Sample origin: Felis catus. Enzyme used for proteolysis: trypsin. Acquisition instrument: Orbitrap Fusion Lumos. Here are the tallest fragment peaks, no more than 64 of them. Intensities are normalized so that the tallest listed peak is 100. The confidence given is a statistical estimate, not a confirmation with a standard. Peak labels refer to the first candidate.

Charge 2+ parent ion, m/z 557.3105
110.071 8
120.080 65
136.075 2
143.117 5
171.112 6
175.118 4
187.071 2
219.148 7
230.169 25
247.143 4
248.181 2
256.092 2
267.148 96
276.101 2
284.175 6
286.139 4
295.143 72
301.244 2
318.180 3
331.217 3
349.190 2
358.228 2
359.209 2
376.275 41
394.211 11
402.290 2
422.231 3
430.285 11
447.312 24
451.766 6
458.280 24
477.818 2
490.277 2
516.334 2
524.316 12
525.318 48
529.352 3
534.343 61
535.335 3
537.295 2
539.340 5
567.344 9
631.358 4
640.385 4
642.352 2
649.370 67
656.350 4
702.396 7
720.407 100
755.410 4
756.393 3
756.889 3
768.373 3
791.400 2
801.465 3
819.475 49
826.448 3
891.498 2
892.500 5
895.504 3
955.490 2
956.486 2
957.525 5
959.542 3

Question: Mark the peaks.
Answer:
720.407 y5
267.148 a2
295.143 b2
649.370 y4
120.080 imm. F
534.343 y3
819.475 y6
376.275 y1
230.169 whole tag
447.312 y2
394.211 b3
430.285 y2-NH3
702.396 y5-H2O
219.148 internal FV-CO
171.112 internal VA
143.117 internal VA-CO
631.358 y4-H2O
247.143 internal FV
286.139 internal VAD
801.465 y6-H2O
318.180 internal FVA
516.334 y3-H2O
187.071 internal AD

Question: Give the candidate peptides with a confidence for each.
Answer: FFVADSAK(+229.16) - near certain

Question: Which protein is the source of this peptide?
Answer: Succinate--CoA ligase [ADP-forming] subunit beta, mitochondrial (SUCLG2, A0ABI7W6B3), residues 59 to 66.

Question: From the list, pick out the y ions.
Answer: y1, y2, y3, y4, y5 and y6.